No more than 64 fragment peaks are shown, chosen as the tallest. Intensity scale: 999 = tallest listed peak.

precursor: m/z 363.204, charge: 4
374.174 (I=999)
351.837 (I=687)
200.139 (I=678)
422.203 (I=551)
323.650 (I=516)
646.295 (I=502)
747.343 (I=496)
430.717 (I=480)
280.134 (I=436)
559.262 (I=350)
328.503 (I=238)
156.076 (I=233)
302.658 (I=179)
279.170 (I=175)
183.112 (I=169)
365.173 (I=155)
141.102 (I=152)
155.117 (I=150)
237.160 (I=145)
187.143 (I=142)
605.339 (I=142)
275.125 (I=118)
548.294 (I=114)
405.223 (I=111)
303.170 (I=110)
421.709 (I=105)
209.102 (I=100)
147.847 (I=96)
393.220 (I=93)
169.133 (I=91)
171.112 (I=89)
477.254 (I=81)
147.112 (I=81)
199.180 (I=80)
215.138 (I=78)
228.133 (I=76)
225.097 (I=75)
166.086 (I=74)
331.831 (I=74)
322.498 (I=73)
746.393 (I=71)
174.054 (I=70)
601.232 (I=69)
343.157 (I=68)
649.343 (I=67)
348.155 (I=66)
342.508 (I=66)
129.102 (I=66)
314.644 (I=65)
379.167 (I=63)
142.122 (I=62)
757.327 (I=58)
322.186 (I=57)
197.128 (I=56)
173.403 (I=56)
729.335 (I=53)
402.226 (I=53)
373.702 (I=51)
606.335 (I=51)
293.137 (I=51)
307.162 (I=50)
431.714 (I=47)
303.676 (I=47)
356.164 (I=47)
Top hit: VPVAHLSPTALAHH
ID confidence: highly likely
Not ruled out: n/a
Modified residues: none
Molecular formula: C66H104N20O17
Theoretical neutral mass: 1448.7888 Da
Cleavages seen: 7 of 13
Protein: Bacterial membrane protein YfhO (FEAC_03120, A0A0D8FXK0)
Location: 613-626
Taxon: Ferrimicrobium acidiphilum
Peptide ends: one end was not made by the enzyme
Explained peaks:
m/z 156.076: y1
m/z 169.133: a2
m/z 197.128: b2
m/z 275.125: y2-H2O
m/z 293.137: y2
m/z 373.702: y7++
m/z 477.254: y4
m/z 548.294: y5
m/z 649.343: y6
m/z 746.393: y7

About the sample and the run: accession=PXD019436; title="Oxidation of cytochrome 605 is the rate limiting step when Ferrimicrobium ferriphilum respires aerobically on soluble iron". Source species: Ferrimicrobium acidiphilum DSM 19497. Sample details: run type: fraction series; strain: DSM 19497; material: cells; fraction: basic reverse phase fraction 11. Protein digestion was performed with trypsin. Spectra were acquired by HCD fragmentation; the instrument was Orbitrap Fusion.